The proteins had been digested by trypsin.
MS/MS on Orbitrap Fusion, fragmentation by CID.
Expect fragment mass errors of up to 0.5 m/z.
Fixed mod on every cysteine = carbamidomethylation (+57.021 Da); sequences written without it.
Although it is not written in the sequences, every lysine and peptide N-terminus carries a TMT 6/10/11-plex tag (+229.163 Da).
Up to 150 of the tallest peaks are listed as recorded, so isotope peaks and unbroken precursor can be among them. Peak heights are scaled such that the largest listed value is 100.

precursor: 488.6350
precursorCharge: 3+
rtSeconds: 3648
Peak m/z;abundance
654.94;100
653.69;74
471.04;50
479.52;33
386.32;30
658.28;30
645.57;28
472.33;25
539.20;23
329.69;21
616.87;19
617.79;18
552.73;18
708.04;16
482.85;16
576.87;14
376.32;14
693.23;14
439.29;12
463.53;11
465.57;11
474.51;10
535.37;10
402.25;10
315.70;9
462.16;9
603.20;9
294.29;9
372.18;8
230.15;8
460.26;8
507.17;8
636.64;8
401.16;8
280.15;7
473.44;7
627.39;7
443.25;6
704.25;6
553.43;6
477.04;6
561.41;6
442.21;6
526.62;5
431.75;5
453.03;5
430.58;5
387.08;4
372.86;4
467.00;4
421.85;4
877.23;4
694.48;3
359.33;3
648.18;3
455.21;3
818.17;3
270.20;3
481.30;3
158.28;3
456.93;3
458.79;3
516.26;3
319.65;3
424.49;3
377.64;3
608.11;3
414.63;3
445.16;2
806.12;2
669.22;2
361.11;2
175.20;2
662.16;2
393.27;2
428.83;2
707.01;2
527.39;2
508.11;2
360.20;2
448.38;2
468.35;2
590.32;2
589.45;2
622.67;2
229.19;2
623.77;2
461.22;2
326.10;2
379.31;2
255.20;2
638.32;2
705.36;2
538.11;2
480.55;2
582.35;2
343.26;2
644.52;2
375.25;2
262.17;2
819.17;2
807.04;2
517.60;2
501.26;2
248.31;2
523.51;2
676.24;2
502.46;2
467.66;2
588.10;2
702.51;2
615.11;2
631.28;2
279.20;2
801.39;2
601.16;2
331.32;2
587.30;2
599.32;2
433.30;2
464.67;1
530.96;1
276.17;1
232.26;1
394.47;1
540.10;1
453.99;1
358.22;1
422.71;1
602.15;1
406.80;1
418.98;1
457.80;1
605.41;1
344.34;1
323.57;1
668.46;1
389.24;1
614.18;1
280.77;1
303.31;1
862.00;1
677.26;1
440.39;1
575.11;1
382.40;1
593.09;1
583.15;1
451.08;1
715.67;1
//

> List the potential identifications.
KALWFQGR
Estimated probability: 99%

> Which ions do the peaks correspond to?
{"175.20": "y1", "294.29": "b1 2+", "329.69": "b2 2+", "386.32": "b3 2+", "439.29": "y7 2+", "479.52": "b4 2+", "482.85": "precursor-H2O 3+", "507.17": "y4", "508.11": "y4 M+1", "552.73": "b5 2+", "616.87": "b6 2+", "645.57": "b7 2+", "658.28": "b2", "693.23": "y5"}

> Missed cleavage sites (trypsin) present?
1 missed: after K1.

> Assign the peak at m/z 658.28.
m/z 658.28 is due to b2, that is, the first 2 residues (KA), charge 1+.

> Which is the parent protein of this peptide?
Matrin-3 (MATR3, P43243), residues 555 to 562.

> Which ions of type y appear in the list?
y1, y4, y5 and y7.